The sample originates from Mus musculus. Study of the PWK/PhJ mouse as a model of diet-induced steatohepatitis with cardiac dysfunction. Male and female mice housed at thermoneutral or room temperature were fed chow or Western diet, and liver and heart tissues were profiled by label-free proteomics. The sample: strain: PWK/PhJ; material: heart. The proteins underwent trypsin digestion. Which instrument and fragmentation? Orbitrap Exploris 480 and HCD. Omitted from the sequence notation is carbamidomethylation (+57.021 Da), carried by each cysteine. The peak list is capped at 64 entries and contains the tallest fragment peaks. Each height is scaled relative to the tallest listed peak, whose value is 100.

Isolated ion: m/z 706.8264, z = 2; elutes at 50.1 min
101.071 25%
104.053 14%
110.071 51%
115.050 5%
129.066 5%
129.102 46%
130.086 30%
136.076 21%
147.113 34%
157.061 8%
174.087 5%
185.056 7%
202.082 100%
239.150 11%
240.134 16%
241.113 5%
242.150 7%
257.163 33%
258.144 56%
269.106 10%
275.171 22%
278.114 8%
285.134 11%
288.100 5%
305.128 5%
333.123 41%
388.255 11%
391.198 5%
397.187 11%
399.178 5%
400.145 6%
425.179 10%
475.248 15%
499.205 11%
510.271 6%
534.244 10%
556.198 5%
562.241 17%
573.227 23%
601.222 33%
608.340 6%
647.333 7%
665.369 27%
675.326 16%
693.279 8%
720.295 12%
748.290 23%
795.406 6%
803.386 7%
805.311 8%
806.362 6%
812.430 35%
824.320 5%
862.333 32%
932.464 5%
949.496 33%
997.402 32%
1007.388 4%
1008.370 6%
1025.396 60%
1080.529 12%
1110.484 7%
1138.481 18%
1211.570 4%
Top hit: SNMMHFGGYIQK
Conf.: firm
Mods: none; Chemical formula: C62H93N17O17S2; Calculated mass: 1411.6377 Da; Precursor mass error: +0.4 ppm; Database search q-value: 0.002; Source protein: Troponin T, cardiac muscle (Tnnt2, P50752); Protein positions: 192-203; Species: Mus musculus; Neutral mass: 1411.638 Da; Cleavage: one end was not made by the enzyme; Residues the ladder does not order: S1-N2
Annotated peaks: 147.113: y1, 275.171: y2, 388.255: y3, 608.340: y5, 812.430: y7, 949.496: y8, 475.248: y8^2+, 1080.529: y9, 1211.570: y10, 202.082: b2, 333.123: b3, 601.222: b5, 748.290: b6, 805.311: b7, 862.333: b8, 1025.396: b9, 1138.481: b10, 129.102: y1-H2O, 130.086: y1-NH3, 257.163: y2-H2O, 258.144: y2-NH3, 795.406: y7-NH3, 932.464: y8-NH3, 185.056: b2-NH3, 1007.388: b9-H2O, 1008.370: b9-NH3, 174.087: a2, 305.128: a3, 573.227: a5, 720.295: a6, 997.402: a9, 1110.484: a10, 115.050: int(GG), 241.113: int(MH-CO), 242.150: int(IQ), 269.106: int(MH), 278.114: int(GGY), 285.134: int(HF), 391.198: int(GGYI), 399.178: int(HFGG), 400.145: int(MMH), 425.179: int(FGGY), 101.071: imm(Q), 104.053: imm(M), 110.071: imm(H), 136.076: imm(Y)